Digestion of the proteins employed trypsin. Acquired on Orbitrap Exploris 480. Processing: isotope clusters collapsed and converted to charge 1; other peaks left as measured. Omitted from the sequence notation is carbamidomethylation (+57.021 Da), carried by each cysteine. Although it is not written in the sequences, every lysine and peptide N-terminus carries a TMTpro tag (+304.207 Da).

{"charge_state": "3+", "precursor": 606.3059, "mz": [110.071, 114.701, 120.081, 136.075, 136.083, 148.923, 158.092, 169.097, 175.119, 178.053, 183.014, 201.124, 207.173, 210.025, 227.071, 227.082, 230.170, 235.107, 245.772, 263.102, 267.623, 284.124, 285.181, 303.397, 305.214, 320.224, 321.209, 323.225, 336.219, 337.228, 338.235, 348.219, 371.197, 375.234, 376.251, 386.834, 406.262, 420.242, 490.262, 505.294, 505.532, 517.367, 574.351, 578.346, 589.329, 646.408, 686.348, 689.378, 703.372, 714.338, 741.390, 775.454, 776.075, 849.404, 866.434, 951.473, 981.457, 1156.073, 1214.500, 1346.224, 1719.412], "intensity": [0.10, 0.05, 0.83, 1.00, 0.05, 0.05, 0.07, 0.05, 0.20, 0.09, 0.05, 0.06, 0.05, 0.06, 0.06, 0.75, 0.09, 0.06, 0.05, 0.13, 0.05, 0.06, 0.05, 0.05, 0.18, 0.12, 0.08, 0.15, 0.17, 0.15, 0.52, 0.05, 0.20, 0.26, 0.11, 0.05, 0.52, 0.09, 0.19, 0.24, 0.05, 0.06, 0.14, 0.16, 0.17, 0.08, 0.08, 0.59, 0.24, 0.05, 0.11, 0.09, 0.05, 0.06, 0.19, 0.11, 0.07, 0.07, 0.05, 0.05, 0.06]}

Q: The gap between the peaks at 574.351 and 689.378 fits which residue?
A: The difference is 115.027, which corresponds to aspartate (D), residue mass 115.027.

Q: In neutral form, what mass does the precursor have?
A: Take the m/z, subtract 1.00728, multiply what remains by 3, and you get 1815.896 Da.

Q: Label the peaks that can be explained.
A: {"imm(F)": 120.081, "imm(Y)": 136.075, "y1-NH3": 158.092, "internal-PA": 169.097, "y1": 175.119, "internal-VT": 201.124, "internal-DF-CO": 235.107, "internal-DF": 263.102, "internal-PAD": 284.124, "whole tag": 305.214, "y3": 375.234, "b1": 406.262, "y4": 490.262, "b3": 574.351, "y5": 589.329, "y6-NH3": 686.348, "b4": 689.378, "y6": 703.372, "y7-NH3": 849.404, "y7": 866.434, "b6": 951.473, "y8": 981.457}

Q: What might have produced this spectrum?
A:
1. TPADFDYNVDVTR: very high, 99%

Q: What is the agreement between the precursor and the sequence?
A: The expected m/z is 606.3061, making the error -0.3 ppm.

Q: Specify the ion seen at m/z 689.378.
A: m/z 689.378 is assigned as b4, that is, the first 4 residues (TPAD), charge 1+.

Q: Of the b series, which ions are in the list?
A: b1, b3, b4 and b6.